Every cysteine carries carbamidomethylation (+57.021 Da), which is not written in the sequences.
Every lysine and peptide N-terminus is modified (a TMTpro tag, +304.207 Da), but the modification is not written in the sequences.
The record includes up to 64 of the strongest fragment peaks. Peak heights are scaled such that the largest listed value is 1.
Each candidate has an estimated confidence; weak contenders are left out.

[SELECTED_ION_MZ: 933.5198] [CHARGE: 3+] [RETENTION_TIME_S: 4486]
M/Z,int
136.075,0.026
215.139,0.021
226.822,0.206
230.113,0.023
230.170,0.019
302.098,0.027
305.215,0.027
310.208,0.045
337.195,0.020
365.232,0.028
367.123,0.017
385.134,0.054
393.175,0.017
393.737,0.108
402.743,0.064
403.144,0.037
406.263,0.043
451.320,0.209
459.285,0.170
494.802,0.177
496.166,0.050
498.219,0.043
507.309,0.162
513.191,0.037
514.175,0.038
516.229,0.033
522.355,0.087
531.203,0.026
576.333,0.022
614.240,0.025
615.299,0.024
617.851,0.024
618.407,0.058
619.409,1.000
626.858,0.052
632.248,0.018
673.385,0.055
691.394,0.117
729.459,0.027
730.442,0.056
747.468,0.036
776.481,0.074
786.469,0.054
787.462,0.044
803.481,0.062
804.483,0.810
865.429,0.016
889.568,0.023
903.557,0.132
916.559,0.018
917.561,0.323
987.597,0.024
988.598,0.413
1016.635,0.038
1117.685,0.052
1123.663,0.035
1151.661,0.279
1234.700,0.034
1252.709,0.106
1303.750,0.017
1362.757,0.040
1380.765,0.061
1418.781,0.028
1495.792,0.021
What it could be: {"TTPSIIAYTQDGETLVGQPAK": "95%"}
Modifications: only the fixed ones
Calculated mass: 2797.5359 Da
Precursor mass error: +0.6 ppm
Matched intensity: 76%
Order taken from the database: P3-S4, G12-E13, V16-G17
Identified fragments: y3 at 619.409, b5 at 804.483, b7 at 988.598, b6 at 917.561, b8 at 1151.661, y1 at 451.320, b2 at 507.309, y6 at 903.557, b4 at 691.394, b9 at 1252.709, y2 at 522.355, a5 at 776.481, b10 at 1380.765, y4-NH3 at 730.442, b4-H2O at 673.385, b5-H2O at 786.469, y8 at 1117.685, y3²⁺ at 310.208, y5-NH3 at 787.462, b1 at 406.263, b10-H2O at 1362.757, y7 at 1016.635, DGET internal at 403.144, y4 at 747.468, a8 at 1123.663, b9-H2O at 1234.700, y11 at 1418.781, tag ion at 305.215, y4-H2O at 729.459, DGE internal at 302.098, immonium Y at 136.075, a6 at 889.568, TQ internal at 230.113, TL internal at 215.139, b11 at 1495.792, y10 at 1303.750, YTQ internal at 393.175

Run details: The digest was prepared with trypsin. MS instrument: Orbitrap Fusion Lumos.